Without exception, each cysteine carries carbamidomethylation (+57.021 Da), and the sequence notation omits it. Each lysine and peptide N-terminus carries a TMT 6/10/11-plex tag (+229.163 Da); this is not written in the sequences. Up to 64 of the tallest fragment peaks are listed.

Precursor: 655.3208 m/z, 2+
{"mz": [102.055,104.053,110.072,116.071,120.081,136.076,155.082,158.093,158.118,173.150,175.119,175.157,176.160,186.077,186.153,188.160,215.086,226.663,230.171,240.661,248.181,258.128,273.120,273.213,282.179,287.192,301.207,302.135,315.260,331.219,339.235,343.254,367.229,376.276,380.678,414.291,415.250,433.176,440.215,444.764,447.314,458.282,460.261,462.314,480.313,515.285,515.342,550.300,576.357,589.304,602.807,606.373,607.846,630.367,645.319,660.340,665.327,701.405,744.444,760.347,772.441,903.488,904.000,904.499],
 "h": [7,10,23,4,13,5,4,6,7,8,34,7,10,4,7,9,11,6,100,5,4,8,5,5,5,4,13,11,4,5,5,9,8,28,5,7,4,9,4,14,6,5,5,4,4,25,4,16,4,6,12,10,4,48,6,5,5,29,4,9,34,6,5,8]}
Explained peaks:
mz,ion
175.119,y1 +R
550.300,y4 +FLD
665.327,y5 +D
367.229,b1 +H
645.319,b3 +YD
760.347,b4 +D
380.678,b4 2+
158.093,y1-NH3
273.120,y2-NH3
339.235,a1
110.072,Imm-H
120.081,Imm-F
136.076,Imm-Y
230.171,whole tag
Assignment: HYDDFLDR
Probability: 0.95
Molecular formula: C56[13C]4H85N14[15N]O18 | Precursor mass error: -2.4 ppm | Share of listed intensity explained: 34% | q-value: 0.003 | Measured neutral mass: 1308.627 Da | Residues whose order the peaks leave open: Y2-D3, F5-D7

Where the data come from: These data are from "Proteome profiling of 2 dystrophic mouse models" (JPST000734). Species: Mus musculus. Sample details: strain: C57BL/6 background; material: tibialis anterior muscle; health: mixed: healthy and Duchenne muscular dystrophy models; multiplexed genotypes: wild type, mdx, mdx52 (3 mice each); fraction: IEF fraction 40. Protease used: trypsin. Fragmentation was carried out by HCD, with Q Exactive as the instrument.